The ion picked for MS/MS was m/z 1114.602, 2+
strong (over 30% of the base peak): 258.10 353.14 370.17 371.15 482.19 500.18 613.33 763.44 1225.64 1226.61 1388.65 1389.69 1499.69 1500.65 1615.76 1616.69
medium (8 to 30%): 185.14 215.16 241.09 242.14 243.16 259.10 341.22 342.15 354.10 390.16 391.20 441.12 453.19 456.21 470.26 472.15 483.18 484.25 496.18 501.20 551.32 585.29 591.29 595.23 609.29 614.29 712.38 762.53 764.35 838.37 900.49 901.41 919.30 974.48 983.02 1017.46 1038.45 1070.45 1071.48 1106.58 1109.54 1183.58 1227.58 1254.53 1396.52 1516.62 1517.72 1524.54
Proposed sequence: ELQELVQYPVEHPDK(+8.01)FLK(+8.01), probability 0.99
Elemental formula: C91[13C]12H158N20[15N]4O30
From protein: Transitional endoplasmic reticulum ATPase (VCP, P55072)
Location: 488-505
Protein's organism: Homo sapiens
Neutral mass: 2227.189 Da
Order taken from the database: E1-L2, P9-E11, P13-D14, K15-K18
Peak annotations:
ion	m/z
y4	551.32
y6	763.44
y7	900.49
y10	1225.64
y11	1388.65
y13	1615.76
b2	243.16
b3	371.15
b4	500.18
b6	712.38
b3-H2O	353.14
b4-H2O	482.19
b5-H2O	595.23
a2	215.16
a4	472.15
a5	585.29
b5 or y10²⁺	613.33
b4 M+1	501.20
y6 M+1	764.35
y10 M+1	1226.61
y11 M+1	1389.69
y13 M+1	1616.69

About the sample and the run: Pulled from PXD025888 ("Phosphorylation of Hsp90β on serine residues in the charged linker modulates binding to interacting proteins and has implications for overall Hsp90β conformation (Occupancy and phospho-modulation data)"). The analysed material came from Homo sapiens. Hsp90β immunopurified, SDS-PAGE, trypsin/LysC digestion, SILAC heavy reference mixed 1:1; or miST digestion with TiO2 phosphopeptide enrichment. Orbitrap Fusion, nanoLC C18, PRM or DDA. These spectra were measured on Orbitrap Fusion. The fragment scans are low resolution (about ±0.5 m/z).